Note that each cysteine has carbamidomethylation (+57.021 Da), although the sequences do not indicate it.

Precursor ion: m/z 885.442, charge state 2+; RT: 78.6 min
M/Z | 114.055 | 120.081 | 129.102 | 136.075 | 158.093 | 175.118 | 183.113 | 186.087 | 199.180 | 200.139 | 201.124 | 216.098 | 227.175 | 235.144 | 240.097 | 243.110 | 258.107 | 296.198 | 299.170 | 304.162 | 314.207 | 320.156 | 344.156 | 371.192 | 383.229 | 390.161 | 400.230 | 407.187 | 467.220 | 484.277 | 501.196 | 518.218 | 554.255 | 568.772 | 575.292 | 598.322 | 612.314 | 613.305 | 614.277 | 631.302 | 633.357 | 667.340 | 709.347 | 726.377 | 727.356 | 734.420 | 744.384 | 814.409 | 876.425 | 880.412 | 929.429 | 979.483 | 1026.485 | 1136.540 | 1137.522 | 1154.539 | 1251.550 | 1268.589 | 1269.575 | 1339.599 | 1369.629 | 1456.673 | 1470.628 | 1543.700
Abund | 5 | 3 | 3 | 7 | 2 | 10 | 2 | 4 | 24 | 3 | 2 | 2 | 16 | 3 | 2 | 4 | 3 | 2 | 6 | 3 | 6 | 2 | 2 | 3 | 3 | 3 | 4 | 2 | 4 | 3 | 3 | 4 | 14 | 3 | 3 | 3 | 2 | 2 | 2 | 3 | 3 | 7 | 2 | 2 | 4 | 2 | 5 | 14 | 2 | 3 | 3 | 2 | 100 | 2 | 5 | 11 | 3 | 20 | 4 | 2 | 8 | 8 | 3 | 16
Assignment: LLSSTNQPDFLSYER, 99%
Calculated mass: 1768.8632 Da
Share of listed intensity explained: 80%
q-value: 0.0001
Protein: ATP-dependent 6-phosphofructokinase (PFK, A0A176W1R0)
Precursor neutral mass: 1768.869 Da
Annotated peaks: 175.118 -> y1; 304.162 -> y2; 467.220 -> y3; 554.255 -> y4; 667.340 -> y5; 814.409 -> y6; 929.429 -> y7; 1026.485 -> y8; 1154.539 -> y9; 1268.589 -> y10; 1369.629 -> y11; 1456.673 -> y12; 1543.700 -> y13; 227.175 -> b2; 314.207 -> b3; 744.384 -> b7; 158.093 -> y1-NH3; 1136.540 -> y9-H2O; 1137.522 -> y9-NH3; 568.772 -> y9-H2O²⁺; 1251.550 -> y10-NH3; 296.198 -> b3-H2O; 383.229 -> b4-H2O; 484.277 -> b5-H2O; 598.322 -> b6-H2O; 726.377 -> b7-H2O; 727.356 -> b7-NH3; 199.180 -> a2; 876.425 -> prec-H2O²⁺; 183.113 -> int LS-H2O; 201.124 -> int LS; 216.098 -> int TN; 243.110 -> int NQ; 344.156 -> int TNQ; 390.161 -> int SSTN; 120.081 -> immonium F; 136.075 -> immonium Y

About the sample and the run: Organism: Marchantia polymorpha. The sample: run type: fraction series; material: thallus with rhizoids; pooled conditions: Tak-1, Tak-2, Mpfer-1, Mpmri-1; extract: strong cation exchange fractionation; fraction: SCX fraction 6. Enzyme used for proteolysis: trypsin. The mass spectrometer used was Q Exactive Plus, with HCD as the fragmentation method.